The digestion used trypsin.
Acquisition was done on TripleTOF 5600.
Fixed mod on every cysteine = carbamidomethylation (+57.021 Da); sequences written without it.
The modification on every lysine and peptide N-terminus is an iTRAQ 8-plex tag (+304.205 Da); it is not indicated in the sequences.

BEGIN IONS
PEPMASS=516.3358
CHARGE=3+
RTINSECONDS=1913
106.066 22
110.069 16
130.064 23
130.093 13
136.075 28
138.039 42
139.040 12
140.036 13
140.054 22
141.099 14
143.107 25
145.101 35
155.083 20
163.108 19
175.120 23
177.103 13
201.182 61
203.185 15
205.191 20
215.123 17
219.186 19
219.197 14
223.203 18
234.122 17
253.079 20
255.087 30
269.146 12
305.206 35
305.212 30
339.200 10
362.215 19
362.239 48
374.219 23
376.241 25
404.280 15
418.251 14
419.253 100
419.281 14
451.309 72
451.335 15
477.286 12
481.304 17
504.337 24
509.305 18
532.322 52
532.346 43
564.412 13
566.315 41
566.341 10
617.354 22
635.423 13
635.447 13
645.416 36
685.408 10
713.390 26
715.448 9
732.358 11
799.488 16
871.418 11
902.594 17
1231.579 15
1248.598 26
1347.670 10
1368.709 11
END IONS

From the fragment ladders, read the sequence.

The 3+ precursor at m/z 516.3358 corresponds to a neutral mass of 1545.986 Da.

The y series is read from the C-terminus and starts from water plus a proton (19.018):
y1 451.309: +432.291 = K(+304.21)
y2 564.412: +113.103 = L/I
y3 635.447: +71.035 = A
y 902.594: +267.147 = an unresolved gap
From the final y ion to the whole peptide (MH+): 644.40 = an unresolved gap

Reading the b ions from the N-terminus, with a proton (1.007) as the start:
b1 419.253: +418.246 = N with the terminal +304.21
b2 532.346: +113.093 = L/I
b3 645.416: +113.070 = L/I
b5 799.488: +154.072 = possibly G + P (order not shown)

Between the cleavages of b 799.488 and y 635.447, by the precursor mass: 113.07 = L/I

These singly charged ions give only part of the sequence: NLL[154.072]LALK. L stands for leucine or isoleucine, which have the same mass.

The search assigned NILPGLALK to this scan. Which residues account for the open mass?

PG accounts for the 154.072 gap (calc. 154.074).
Total: 1546.007 Da calculated, 1545.986 Da from the precursor.

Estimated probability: 0.99
Identified fragments: 305.212 [tag ion], 339.200 [int PGLA], 419.253 [b1], 451.309 [y1], 504.337 [a2], 532.346 [b2], 564.412 [y2], 635.447 [y3], 645.416 [b3], 799.488 [b5], 902.594 [y6]